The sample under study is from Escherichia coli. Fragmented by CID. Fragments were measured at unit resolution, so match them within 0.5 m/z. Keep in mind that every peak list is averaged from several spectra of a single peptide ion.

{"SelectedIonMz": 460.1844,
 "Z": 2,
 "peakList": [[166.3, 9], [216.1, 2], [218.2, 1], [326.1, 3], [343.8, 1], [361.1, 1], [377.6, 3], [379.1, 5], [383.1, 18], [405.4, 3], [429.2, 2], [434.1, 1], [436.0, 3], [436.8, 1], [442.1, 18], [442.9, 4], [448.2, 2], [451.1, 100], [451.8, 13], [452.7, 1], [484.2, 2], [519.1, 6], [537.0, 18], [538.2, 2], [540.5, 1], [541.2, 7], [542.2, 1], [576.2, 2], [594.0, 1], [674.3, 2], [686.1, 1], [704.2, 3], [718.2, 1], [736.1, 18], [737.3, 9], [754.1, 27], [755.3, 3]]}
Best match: NTYGTGC(+57.02)F, 0.99
Formula: C39H54N10O14S
Calculated monoisotopic mass: 918.3542 Da
Intensity explained: 66%
Interpreted peaks:
326.1  y2+
383.1  y3+
484.2  y4+
541.2  y5+
704.2  y6+
379.1  b3+
436.0  b4+
754.1  b7+
519.1  b5-H2O+
576.2  b6-H2O+
736.1  b7-H2O+
451.1  parent-H2O++
542.2  y5+ 13C